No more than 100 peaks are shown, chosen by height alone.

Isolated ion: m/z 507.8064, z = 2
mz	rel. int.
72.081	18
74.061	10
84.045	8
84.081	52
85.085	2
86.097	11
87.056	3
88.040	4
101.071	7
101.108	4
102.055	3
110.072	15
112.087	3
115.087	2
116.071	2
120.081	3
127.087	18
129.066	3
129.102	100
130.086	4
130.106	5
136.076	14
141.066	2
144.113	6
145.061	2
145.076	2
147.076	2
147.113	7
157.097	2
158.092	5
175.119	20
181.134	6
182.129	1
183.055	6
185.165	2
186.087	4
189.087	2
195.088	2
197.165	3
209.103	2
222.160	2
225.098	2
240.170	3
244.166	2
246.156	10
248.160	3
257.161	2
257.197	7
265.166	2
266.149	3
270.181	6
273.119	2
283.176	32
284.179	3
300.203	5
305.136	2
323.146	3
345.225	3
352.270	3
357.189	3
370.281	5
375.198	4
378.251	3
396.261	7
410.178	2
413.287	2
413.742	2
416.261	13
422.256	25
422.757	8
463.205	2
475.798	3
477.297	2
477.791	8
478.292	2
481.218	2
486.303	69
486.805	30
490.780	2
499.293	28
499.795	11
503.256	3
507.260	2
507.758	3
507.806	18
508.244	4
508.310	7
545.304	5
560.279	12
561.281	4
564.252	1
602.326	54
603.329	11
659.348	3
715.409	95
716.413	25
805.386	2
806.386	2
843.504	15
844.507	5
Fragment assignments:
72.08	imm. V
84.05	imm. E-18
84.08	imm. K-17
85.09	imm. K-17 isotope
86.10	imm. L/I
101.11	imm. K
102.06	imm. E
112.09	imm. R-17
144.11	a1
158.09	y1-17
175.12	y1
257.16	y2-17
283.18	b2-17
284.18	b2-17 isotope
300.20	b2
345.23	y3
396.26	b3-17
413.29	b3
413.74	y8-17^2
416.26	y4
422.26	y8^2
422.76	y8^2 isotope
499.29	parent-17^2
499.80	parent-17^2 isotope
507.81	parent^2
508.31	parent^2 isotope
545.30	y5
602.33	y6
603.33	y6 isotope
715.41	y7
716.41	y7 isotope
843.50	y8
844.51	y8 isotope
Rank 1: K[Carbamyl]KLGEAAVR
Reliability: 0.85
PTMs: carbamylation on K1; Monoisotopic mass: 1013.5982 Da; Mass error: +0.1 ppm; Matched intensity: 53%; Backbone bonds with an ion: 7 of 8; Protein match: Methylcrotonoyl-CoA carboxylase subunit alpha, mitochondrial (MCCC1, Q96RQ3); Protein's organism: Homo sapiens; Residues whose order the peaks leave open: A7-V8

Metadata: The biological material was derived from Homo sapiens. Recorded for this sample: strain: SH-SY5Y; material: cells; genotype: stably expressing Tau minigene; treatment: GAPDH mRNA probe pull-down (control); extract: RNA antisense purification after UV crosslinking. Digestion protease: trypsin. The spectra come from Q Exactive HF, and fragmentation was by HCD.